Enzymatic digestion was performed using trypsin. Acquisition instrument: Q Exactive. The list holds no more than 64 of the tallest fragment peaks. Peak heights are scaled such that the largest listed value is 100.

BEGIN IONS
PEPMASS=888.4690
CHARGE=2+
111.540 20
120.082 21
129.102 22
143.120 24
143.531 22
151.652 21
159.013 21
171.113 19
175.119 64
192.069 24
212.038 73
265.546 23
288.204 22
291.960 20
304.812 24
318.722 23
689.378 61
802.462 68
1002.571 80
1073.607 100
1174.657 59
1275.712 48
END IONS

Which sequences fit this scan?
{"VAGDGTTTATVLAQAMIR": "99%"}

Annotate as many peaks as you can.
143.120: a(2)
171.113: b(2)
175.119: y(1)
288.204: y(2)
689.378: y(6)
802.462: y(7)
1002.571: y(9)
1073.607: y(10)
1174.657: y(11)
1275.712: y(12)

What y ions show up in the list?
y1, y2, y6, y7, y9, y10, y11 and y12.